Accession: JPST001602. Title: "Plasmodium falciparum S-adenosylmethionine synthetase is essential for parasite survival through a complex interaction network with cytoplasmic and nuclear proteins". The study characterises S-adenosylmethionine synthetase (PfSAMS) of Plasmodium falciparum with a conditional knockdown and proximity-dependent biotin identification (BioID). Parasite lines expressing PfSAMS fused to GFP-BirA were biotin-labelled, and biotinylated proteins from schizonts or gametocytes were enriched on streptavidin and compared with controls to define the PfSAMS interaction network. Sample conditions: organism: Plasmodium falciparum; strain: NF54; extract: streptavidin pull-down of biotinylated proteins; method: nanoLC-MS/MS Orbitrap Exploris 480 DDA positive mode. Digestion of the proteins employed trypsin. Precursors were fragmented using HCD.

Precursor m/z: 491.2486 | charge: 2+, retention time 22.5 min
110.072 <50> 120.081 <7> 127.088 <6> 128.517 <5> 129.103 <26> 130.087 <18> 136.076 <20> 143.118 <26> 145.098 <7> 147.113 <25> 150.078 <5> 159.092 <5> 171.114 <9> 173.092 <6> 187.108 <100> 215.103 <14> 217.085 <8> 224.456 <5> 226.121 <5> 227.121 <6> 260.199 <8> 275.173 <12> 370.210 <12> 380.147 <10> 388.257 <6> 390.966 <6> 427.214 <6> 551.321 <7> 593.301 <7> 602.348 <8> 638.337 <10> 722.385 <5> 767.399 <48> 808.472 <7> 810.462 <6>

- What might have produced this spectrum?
  DVSEYIGAK
Chance of being right: 99%

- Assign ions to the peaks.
  m/z 129.103: y1-H2O+
m/z 130.087: y1-NH3+
m/z 136.076: Imm-Y
m/z 143.118: int. IG-CO
m/z 147.113: y1+
m/z 171.114: int. IG
m/z 187.108: a2+
m/z 215.103: b2+
m/z 217.085: int. SE
m/z 275.173: y3+
m/z 380.147: int. SEY
m/z 388.257: y4+
m/z 551.321: y5+
m/z 767.399: y7+

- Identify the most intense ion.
  That peak, m/z 187.108, is a2+: the first 2 residues (DV), charge 1+, minus CO.

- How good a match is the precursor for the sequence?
  Calculated m/z 491.2480 implies an error of +1.2 ppm.